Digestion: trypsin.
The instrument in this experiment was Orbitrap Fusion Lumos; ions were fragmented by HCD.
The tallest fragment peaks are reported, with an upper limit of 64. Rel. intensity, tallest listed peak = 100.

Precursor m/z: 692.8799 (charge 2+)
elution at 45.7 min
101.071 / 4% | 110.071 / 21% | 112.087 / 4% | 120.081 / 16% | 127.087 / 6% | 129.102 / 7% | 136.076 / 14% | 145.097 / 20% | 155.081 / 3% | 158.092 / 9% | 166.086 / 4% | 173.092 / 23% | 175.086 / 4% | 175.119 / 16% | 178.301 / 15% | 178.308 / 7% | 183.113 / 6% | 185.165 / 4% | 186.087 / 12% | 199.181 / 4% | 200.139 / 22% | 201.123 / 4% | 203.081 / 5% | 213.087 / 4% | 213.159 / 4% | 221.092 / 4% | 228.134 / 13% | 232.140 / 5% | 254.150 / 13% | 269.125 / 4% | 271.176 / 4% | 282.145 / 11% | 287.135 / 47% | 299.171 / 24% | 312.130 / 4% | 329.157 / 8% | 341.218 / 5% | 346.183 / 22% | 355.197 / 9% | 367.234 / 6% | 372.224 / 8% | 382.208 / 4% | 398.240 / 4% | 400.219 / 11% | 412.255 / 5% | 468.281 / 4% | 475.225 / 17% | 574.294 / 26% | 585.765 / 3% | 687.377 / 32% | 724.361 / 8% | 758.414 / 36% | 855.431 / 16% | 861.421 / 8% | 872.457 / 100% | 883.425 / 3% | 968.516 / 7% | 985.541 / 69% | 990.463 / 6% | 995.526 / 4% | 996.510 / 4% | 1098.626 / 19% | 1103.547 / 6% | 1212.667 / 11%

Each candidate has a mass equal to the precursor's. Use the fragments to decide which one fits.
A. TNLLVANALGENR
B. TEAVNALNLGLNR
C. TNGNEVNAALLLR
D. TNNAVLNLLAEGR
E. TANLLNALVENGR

Selected: E, TANLLNALVENGR. b and y ions that find a matching peak: 2 for A, 1 for B, 1 for C, 2 for D and 14 for E.

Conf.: near certain
What each peak is: 112.087 (R-NH3 immonium) | 145.097 (a2) | 155.081 (b2-H2O) | 158.092 (y1-NH3) | 173.092 (b2) | 175.119 (y1) | 185.165 (internal LV-CO) | 186.087 (internal AN) | 200.139 (internal NL-CO) | 213.159 (internal LV) | 228.134 (internal NL) | 232.140 (y2) | 269.125 (b3-H2O) | 287.135 (b3) | 299.171 (internal ANL) | 329.157 (y3-NH3) | 341.218 (internal NLL) | 346.183 (y3) | 372.224 (a4) | 382.208 (b4-H2O) | 398.240 (internal NALV) | 400.219 (b4) | 412.255 (internal ANLL) | 475.225 (y4) | 574.294 (y5) | 687.377 (y6) | 758.414 (y7) | 855.431 (y8-NH3) | 872.457 (y8) | 968.516 (y9-NH3) | 985.541 (y9) | 1098.626 (y10) | 1212.667 (y11)